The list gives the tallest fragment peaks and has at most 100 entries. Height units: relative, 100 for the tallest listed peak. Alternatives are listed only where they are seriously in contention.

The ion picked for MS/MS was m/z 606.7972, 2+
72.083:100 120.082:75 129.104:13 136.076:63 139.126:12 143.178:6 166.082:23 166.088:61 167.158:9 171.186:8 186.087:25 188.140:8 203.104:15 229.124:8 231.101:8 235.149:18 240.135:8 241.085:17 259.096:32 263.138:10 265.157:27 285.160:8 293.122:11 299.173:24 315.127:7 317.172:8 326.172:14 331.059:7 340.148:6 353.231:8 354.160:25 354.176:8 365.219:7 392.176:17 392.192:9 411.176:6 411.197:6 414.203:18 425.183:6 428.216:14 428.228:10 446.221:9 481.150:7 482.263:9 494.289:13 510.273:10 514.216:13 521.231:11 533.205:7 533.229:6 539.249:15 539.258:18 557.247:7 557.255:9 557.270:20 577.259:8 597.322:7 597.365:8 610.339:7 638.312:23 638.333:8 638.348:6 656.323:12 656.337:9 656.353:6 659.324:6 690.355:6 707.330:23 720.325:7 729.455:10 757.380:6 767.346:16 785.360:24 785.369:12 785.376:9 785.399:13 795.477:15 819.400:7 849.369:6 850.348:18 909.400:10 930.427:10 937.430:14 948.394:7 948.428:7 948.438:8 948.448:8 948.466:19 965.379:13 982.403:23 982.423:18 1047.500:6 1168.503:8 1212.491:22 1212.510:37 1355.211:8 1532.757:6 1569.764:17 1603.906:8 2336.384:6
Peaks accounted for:
72.083	imm V
120.082	imm F
136.076	imm Y
166.088	y1
259.096	b2
265.157	y2
354.160	b3-H2O
299.173	LGQ internal
638.312	b6-H2O
241.085	b2-H2O
767.346	b7-H2O
539.249	b5-H2O
428.216	y3
656.323	b6
785.369	b7
930.427	b8-H2O
557.255	b5
231.101	a2
948.428	b8
1047.500	b9
Call: EELGQVEYVF, 99%
Modified residues: none | Error: +7.3 ppm | Explained intensity: 39% | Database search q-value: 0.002 | From protein: Phospholipid-transporting ATPase IF (ATP11B, Q9Y2G3) | Protein's organism: Homo sapiens

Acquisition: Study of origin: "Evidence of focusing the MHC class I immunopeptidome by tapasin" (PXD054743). In terms of species, the sample is from Homo sapiens. No protease digestion was performed before the peptides were measured. Analysis was carried out on TripleTOF 5600.